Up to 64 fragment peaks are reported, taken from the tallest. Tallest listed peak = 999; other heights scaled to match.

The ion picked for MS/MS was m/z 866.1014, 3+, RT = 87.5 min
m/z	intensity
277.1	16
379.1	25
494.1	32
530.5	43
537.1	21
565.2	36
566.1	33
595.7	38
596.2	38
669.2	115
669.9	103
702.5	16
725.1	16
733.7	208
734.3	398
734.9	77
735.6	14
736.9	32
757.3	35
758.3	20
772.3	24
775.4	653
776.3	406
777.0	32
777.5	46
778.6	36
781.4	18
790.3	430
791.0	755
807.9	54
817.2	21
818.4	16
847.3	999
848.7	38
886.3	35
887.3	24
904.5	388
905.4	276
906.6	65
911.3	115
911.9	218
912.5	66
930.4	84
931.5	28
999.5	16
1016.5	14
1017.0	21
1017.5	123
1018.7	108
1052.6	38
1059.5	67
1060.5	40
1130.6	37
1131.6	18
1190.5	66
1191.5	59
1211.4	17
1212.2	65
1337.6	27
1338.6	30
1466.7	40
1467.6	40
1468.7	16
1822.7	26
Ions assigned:
| m/z | ion |
|---|---|
| 379.1 | y3 |
| 494.1 | y4 |
| 565.2 | y5 |
| 669.2 | b9 2+ |
| 734.3 | b10 2+ |
| 757.3 | y7-H2O |
| 758.3 | y7-H2O iso1 |
| 775.4 | y7 |
| 776.3 | y7 iso1 |
| 790.3 | b11 2+ |
| 817.2 | b5 |
| 847.3 | b12 2+ |
| 886.3 | y8-H2O |
| 887.3 | y8-H2O iso1 |
| 904.5 | y8 |
| 905.4 | y8 iso1 |
| 911.9 | b13 2+ |
| 930.4 | b6 |
| 931.5 | b6 iso1 |
| 1017.5 | y9 |
| 1059.5 | b7 |
| 1060.5 | b7 iso1 |
| 1130.6 | y10 |
| 1131.6 | y10 iso1 |
| 1190.5 | b8 |
| 1191.5 | b8 iso1 |
| 1337.6 | b9 |
| 1466.7 | b10 |
| 1467.6 | b10 iso1 |
Proposed sequence: (tmt)-QDQTDIEMFELLEPIADGFR, probability 99%
Mods: a TMT 6/10/11-plex tag on the N-terminus; Elemental formula: C112[13C]4H179N26[15N]O38S; Calculated mass: 2595.2730 Da; Precursor error: +3.6 ppm; Backbone bonds with an ion: 12 of 19; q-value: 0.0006; Source protein: Catalase-peroxidase 1 (katG1, Q7A978); Position in protein: 561-580; Observed mass: 2595.282 Da

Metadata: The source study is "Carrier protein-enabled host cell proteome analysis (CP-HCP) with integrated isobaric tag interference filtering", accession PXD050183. The biological material was derived from Escherichia coli. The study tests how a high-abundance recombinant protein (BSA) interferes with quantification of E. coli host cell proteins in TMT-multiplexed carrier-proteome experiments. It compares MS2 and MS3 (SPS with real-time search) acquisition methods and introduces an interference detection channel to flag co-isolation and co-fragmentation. Sample conditions: strain: DH5-alpha; material: cell lysate digest; medium: LB broth. Enzyme: trypsin. Spectra from Orbitrap Fusion, fragmentation method CID. Expect fragment mass errors of up to 0.5 m/z.